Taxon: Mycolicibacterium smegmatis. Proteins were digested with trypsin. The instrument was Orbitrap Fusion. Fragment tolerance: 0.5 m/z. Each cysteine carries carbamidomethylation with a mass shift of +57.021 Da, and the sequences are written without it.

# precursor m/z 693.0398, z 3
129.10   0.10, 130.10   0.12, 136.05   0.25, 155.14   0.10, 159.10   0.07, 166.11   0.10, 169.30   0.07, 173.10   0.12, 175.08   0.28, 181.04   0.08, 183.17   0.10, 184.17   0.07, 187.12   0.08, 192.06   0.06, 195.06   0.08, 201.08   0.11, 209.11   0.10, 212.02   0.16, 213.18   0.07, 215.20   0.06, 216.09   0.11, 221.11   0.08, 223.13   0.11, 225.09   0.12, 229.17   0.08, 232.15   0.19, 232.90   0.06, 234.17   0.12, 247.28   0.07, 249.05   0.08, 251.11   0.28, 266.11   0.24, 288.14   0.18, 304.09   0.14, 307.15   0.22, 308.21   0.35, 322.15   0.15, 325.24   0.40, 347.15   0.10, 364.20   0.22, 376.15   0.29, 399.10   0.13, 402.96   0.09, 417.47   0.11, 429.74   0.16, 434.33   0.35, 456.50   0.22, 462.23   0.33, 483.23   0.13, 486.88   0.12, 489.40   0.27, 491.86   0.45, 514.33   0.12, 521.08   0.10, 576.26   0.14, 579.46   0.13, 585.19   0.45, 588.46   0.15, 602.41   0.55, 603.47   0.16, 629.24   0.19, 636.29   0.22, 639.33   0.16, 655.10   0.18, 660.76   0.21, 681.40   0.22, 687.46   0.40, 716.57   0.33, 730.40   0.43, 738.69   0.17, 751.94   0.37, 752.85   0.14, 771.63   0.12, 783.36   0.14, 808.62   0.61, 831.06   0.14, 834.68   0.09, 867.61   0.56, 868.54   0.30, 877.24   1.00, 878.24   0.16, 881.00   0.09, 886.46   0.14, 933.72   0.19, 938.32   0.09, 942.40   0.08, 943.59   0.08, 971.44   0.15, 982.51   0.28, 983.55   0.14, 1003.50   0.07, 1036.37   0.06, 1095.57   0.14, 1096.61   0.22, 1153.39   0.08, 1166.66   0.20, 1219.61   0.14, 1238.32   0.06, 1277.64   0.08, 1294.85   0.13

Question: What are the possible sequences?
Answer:
1) NPIHLAHQAIDHQLLSGGR	99%

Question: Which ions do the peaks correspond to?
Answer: 175.08 -> y1, 232.15 -> y2, 376.15 -> y4, 489.40 -> y5, 602.41 -> y6, 730.40 -> y7, 867.61 -> y8, 434.33 -> y8^2, 1166.66 -> y11, 716.57 -> y13^2, 751.94 -> y14^2, 808.62 -> y15^2, 877.24 -> y16^2, 585.19 -> y16^3, 933.72 -> y17^2, 212.02 -> b2, 325.24 -> b3, 462.23 -> b4, 288.14 -> b5^2, 783.36 -> b7, 456.50 -> b8^2, 738.69 -> b13^2, 215.20 -> y2-17, 1277.64 -> y12-17, 195.06 -> b2-17, 307.15 -> b3-18, 308.21 -> b3-17, 491.86 -> y9^2 or b9^2, 982.51 -> y9 or b9, 1095.57 -> y10 or b10, 603.47 -> y6 13C, 868.54 -> y8 13C

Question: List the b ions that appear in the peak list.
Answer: b2, b3, b4, b5, b7, b8 and b13.